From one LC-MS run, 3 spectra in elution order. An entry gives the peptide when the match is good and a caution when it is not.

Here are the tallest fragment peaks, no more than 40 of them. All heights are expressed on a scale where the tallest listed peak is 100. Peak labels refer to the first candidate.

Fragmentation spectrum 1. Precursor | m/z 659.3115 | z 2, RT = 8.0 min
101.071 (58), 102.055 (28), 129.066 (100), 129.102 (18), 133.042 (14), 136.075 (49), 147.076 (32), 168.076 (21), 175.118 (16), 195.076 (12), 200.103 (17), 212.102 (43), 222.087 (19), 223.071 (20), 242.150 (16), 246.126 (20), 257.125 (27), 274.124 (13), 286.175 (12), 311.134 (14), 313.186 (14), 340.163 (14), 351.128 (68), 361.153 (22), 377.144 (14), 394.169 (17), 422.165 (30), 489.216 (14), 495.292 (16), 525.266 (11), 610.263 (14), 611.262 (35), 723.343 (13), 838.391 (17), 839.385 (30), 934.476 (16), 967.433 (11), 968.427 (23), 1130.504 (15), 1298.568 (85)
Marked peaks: -
Best hit: unassigned

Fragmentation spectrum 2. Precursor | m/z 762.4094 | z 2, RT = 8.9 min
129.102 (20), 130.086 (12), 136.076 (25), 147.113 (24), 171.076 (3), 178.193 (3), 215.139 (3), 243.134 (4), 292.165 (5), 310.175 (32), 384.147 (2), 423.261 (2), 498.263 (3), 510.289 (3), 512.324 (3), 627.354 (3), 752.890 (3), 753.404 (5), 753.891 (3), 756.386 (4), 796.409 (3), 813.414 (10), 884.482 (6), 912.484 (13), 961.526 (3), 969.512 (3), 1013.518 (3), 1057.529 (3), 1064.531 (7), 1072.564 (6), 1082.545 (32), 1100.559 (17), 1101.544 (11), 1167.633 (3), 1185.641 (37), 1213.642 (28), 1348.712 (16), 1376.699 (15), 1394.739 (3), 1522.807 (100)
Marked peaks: -
Best hit: no confident match

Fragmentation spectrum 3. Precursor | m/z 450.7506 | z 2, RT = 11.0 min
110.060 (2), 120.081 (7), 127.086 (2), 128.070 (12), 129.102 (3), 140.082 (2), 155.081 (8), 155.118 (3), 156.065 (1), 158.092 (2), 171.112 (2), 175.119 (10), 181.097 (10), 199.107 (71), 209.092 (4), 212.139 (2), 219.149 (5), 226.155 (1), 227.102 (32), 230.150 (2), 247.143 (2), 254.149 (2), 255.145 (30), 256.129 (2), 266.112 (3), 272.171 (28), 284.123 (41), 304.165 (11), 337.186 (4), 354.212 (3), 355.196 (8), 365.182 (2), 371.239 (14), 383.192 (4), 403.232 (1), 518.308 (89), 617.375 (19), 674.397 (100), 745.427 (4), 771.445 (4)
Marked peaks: -
Best hit: unidentified

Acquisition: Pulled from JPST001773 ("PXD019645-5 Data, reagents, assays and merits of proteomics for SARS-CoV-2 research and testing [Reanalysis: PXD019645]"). Deep-scale proteomes of cell line models used in SARS-CoV-2 research (Calu-3, Caco-2, ACE2-transfected A549, Vero E6) and proteome changes upon viral infection of Vero E6 cells, reanalysed here. Cell lysate digested and fractionated offline (about 48 fractions); fractions analysed by LC-MS/MS on an Orbitrap Fusion Lumos, processed with MaxQuant. The peptides come from proteins digested with trypsin. Measured on Orbitrap Fusion Lumos.